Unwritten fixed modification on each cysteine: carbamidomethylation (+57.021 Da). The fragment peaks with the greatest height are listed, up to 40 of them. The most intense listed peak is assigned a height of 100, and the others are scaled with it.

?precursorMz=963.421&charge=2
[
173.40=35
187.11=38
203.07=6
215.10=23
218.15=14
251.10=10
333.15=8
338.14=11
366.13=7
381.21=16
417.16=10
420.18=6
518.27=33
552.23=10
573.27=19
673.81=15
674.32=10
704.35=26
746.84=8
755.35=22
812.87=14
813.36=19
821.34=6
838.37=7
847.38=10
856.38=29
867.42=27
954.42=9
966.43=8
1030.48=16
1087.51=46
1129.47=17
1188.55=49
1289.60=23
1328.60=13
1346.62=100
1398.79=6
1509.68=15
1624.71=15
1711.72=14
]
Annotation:
218.15: y2 +AK
381.21: y3 +Y
518.27: y4 +H
704.35: y5 +W
867.42: y6 +Y
1030.48: y7 +Y
1087.51: y8 +G
1188.55: y9 +T
1289.60: y10 +T
1346.62: y11 +G
673.81: y11^2
1509.68: y12 +Y
755.35: y12^2
1624.71: y13 +N(deam)
812.87: y13^2
856.38: y14^2 +S
215.10: b2 +DV
417.16: b4 +SN(deam)
1328.60: y11-18
847.38: y14-18^2
821.34: b8-18
187.11: a2
954.42: precursor-18^2
203.07: int SN(deam)
813.36: y13^2+i
Match: DVSN(deam)YGTTGYYWHYAK
How sure: 99%
Formula: C90H116N20O28
Theoretical neutral mass: 1924.8268 Da
Matched intensity: 77%
Cleavages seen: 13 of 15
Protein match: Heme-binding protein A (hbpA, A0A0D8FTQ9)
Location: 423-438

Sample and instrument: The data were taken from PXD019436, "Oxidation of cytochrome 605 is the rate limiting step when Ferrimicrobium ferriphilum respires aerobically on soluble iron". The biological material was derived from Ferrimicrobium acidiphilum DSM 19497. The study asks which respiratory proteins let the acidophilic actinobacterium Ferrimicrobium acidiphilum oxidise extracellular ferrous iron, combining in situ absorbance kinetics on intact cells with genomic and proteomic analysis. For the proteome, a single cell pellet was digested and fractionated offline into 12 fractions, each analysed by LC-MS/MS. Conditions of this sample: run type: fraction series; strain: DSM 19497; material: cells; fraction: basic reverse phase fraction 09. Digestion protease: trypsin. Fragmentation by HCD; spectra measured on Orbitrap Fusion.